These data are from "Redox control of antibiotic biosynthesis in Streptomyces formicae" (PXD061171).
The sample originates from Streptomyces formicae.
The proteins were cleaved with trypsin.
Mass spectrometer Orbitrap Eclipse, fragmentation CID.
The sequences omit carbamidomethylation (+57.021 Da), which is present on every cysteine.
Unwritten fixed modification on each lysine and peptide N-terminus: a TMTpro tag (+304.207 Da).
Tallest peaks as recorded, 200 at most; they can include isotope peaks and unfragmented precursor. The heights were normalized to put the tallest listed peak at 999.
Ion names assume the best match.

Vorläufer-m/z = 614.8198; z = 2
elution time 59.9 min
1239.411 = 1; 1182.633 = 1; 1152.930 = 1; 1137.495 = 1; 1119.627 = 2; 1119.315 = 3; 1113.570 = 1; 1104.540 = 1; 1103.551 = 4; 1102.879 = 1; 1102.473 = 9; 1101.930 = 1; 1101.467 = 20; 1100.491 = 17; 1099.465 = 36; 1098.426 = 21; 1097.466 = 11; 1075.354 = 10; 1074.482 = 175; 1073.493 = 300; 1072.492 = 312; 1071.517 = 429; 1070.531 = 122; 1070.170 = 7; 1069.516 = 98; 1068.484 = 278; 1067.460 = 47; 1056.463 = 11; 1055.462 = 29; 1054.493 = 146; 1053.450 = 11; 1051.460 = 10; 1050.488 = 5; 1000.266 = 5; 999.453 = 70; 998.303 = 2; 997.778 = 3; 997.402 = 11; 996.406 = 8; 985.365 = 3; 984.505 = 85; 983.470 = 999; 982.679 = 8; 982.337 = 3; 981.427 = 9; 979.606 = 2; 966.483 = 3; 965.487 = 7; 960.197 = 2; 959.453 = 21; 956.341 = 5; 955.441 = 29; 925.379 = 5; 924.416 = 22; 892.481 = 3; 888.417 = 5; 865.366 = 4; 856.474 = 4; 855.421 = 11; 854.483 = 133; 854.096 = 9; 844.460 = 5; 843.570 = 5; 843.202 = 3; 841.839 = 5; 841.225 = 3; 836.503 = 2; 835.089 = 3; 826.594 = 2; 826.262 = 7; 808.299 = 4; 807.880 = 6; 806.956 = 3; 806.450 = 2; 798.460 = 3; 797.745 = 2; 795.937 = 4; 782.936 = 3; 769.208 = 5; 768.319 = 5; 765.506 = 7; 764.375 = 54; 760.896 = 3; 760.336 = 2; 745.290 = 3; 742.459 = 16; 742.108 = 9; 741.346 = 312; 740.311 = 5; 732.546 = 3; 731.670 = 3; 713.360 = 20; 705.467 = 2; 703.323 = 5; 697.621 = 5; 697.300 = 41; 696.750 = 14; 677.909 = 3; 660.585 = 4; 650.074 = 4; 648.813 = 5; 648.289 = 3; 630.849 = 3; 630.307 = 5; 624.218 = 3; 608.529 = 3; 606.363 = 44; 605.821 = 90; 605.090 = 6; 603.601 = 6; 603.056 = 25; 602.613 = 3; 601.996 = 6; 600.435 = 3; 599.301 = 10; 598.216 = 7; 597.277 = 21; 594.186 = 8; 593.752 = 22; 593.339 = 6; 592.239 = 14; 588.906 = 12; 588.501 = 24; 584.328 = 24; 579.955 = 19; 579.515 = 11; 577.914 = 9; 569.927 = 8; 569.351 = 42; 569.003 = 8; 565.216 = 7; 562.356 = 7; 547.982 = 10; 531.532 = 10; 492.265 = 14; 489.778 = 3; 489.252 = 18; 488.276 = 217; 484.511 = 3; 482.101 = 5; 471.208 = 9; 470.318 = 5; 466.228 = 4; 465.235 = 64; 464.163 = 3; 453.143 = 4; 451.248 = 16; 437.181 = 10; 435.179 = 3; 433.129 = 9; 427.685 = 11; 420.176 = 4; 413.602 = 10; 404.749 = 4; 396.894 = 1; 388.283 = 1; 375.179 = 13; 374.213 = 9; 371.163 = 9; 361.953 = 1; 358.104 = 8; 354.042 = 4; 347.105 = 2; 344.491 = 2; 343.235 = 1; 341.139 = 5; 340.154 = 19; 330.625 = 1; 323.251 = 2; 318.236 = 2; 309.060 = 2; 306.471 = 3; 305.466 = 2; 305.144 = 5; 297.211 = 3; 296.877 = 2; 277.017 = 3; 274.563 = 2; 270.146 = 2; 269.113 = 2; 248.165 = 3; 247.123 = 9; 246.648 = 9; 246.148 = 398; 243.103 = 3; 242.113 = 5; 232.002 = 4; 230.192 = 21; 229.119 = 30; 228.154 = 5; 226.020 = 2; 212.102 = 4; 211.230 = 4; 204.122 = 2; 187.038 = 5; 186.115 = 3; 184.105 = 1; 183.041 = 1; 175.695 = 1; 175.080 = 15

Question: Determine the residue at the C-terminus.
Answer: Arginine, written R.

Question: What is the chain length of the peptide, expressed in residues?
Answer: Its length is 7 residues.

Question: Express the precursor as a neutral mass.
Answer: 1227.625 Da [(m/z − 1.00728) × 2].

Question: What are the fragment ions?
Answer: 246.148 y2 +AR, 375.179 y3 +E, 488.276 y4 +I, 764.375 y6 +FE, 465.235 b1 +C, 741.346 b3 +FE, 983.470 b5 +IE, 1054.493 b6 +A, 229.119 y2-NH3, 599.301 y5-H2O, 965.487 b5-H2O, 584.328 a2, 713.360 a3, 605.821 p-H2O²⁺, 966.483 b5-H2O M+1

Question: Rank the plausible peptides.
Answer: CFEIEAR, 0.98

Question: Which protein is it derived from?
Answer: NAD-dependent malic enzyme (J4032_31740, A0ABY3X089), residues 218 to 224; the same sequence is also encoded elsewhere (other genes: 1).

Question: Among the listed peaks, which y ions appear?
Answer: y2, y3, y4 and y6.